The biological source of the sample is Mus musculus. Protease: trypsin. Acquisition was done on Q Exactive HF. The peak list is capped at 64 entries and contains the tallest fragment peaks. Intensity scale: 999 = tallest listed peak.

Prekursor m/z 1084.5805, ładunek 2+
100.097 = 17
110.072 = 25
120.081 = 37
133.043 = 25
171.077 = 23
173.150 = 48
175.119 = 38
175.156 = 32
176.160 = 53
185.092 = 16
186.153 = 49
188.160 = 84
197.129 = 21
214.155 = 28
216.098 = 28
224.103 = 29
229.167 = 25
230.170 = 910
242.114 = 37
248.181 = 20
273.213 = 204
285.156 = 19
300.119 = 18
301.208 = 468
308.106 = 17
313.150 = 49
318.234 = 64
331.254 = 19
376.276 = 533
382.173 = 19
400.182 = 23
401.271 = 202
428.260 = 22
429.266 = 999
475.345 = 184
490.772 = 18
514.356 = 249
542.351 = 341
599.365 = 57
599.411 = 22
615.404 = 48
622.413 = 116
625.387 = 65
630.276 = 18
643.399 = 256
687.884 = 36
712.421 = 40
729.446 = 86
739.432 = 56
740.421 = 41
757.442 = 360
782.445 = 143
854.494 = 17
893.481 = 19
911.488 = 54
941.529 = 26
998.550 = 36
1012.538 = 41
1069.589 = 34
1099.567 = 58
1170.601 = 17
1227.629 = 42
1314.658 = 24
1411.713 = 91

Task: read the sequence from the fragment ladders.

In neutral form, the 2+ precursor at m/z 1084.5805 has a mass of 2167.146 Da.

y ions: C-terminus first, starting mass water plus a proton (19.018):
y1 376.276: +357.258 = K(+229.16)
y2 475.345: +99.069 = V
y3 622.413: +147.068 = F
y4 782.445: +160.032 = C(+57.02)
y5 911.488: +129.043 = E
y6 1012.538: +101.050 = T
y7 1099.567: +87.029 = S
y8 1170.601: +71.034 = A
y9 1227.629: +57.028 = G
y10 1314.658: +87.029 = S
y11 1411.713: +97.055 = P
What remains between the final y ion and the whole peptide (MH+)? 756.44 = an unassigned stretch

b ions, from the N-terminus, starting at a proton (1.007):
b1 301.208: +300.201 = A with the terminal +229.16
b2 429.266: +128.058 = Q
b3 542.351: +113.085 = L/I
b4 643.399: +101.048 = T
b5 757.442: +114.043 = N
b6 854.494: +97.052 = P
b7 941.529: +87.035 = S
b8 998.550: +57.021 = G
b9 1069.589: +71.039 = A

The match is [TMT6plex]-AQITNPSGASTEC[Carbamidomethyl]FVK[TMT6plex] (calculated mass 2167.135 Da). Caveat: nothing in these steps tells L from I.

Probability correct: 0.99
Ions assigned: 429.266 -> b2; 230.170 -> intact tag; 376.276 -> y1; 301.208 -> b1; 757.442 -> b5; 542.351 -> b3; 643.399 -> b4; 514.356 -> a3; 273.213 -> a1; 401.271 -> a2; 475.345 -> y2; 782.445 -> y4; 622.413 -> y3; 1411.713 -> y11; 729.446 -> a5; 625.387 -> b4-H2O; 1099.567 -> y7; 739.432 -> b5-H2O; 911.488 -> y5; 313.150 -> internal TNP; 615.404 -> a4; 1227.629 -> y9; 740.421 -> b5-NH3; 1012.538 -> y6; 120.081 -> F immonium; 242.114 -> internal PSG; 998.550 -> b8; 1069.589 -> b9; 224.103 -> internal PSG-H2O; 216.098 -> internal TN; 941.529 -> b7; 133.043 -> C(cam) immonium; 1314.658 -> y10; 400.182 -> internal TNPS; 893.481 -> y5-H2O; 854.494 -> b6; 1170.601 -> y8; 308.106 -> internal C[Carbamidomethyl]F; 185.092 -> internal PS